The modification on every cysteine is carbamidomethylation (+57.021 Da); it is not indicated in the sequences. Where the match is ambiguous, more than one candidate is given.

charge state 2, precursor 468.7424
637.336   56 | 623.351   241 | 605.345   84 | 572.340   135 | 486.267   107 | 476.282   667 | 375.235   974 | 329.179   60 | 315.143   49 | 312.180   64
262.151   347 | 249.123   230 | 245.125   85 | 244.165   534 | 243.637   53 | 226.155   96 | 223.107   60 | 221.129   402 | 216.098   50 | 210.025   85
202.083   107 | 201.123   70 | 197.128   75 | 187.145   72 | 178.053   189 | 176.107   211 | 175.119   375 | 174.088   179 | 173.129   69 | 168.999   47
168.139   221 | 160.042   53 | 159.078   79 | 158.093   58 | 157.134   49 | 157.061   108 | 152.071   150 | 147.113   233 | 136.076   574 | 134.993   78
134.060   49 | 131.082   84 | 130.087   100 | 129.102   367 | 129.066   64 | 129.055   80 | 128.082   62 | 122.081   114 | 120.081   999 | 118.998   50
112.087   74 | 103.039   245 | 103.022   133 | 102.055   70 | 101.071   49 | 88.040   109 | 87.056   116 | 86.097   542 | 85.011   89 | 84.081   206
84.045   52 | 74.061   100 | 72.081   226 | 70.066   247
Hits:
1. NSYSGAIPK (0.98)
Modified residues: none | Elemental formula: C41H65N11O14 | Theoretical neutral mass: 935.4712 Da | Precursor error: -1.1 ppm | Share of listed intensity explained: 31% | Protein's organism: Saccharomyces cerevisiae | Neutral mass: 935.470 Da
Ion assignments:
637.336   56 unassigned | 623.351   241 unassigned | 605.345   84 unassigned | 572.340   135 y6 | 486.267   107 unassigned | 476.282   667 unassigned | 375.235   974 unassigned | 329.179   60 int(SGAI) | 315.143   49 unassigned | 312.180   64 unassigned
262.151   347 unassigned | 249.123   230 unassigned | 245.125   85 unassigned | 244.165   534 y2 | 243.637   53 unassigned | 226.155   96 y2-18 | 223.107   60 unassigned | 221.129   402 unassigned | 216.098   50 int(SGA) | 210.025   85 unassigned
202.083   107 b2 | 201.123   70 unassigned | 197.128   75 unassigned | 187.145   72 unassigned | 178.053   189 unassigned | 176.107   211 unassigned | 175.119   375 unassigned | 174.088   179 a2 | 173.129   69 unassigned | 168.999   47 unassigned
168.139   221 unassigned | 160.042   53 unassigned | 159.078   79 unassigned | 158.093   58 unassigned | 157.134   49 unassigned | 157.061   108 unassigned | 152.071   150 unassigned | 147.113   233 y1 | 136.076   574 imm(Y) | 134.993   78 unassigned
134.060   49 unassigned | 131.082   84 unassigned | 130.087   100 y1-17 | 129.102   367 y1-18 | 129.066   64 unassigned | 129.055   80 unassigned | 128.082   62 unassigned | 122.081   114 unassigned | 120.081   999 unassigned | 118.998   50 unassigned
112.087   74 unassigned | 103.039   245 unassigned | 103.022   133 unassigned | 102.055   70 unassigned | 101.071   49 unassigned | 88.040   109 unassigned | 87.056   116 a1 | 86.097   542 imm(L/I) | 85.011   89 unassigned | 84.081   206 imm(K-17)
84.045   52 unassigned | 74.061   100 unassigned | 72.081   226 unassigned | 70.066   247 imm(P)

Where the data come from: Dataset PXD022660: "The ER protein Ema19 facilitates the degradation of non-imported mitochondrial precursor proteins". Organisms in this study: Chlamydomonas reinhardtii and Saccharomyces cerevisiae. Conditions of this sample: material: cell lysate; medium: full medium with 2% glucose; extract: GFP-Trap co-immunoprecipitation, on-bead tryptic digest. For digestion, trypsin was used. Measurements were performed with Q Exactive HF as the instrument. Processing: isotope clusters collapsed and converted to charge 1; other peaks left as measured.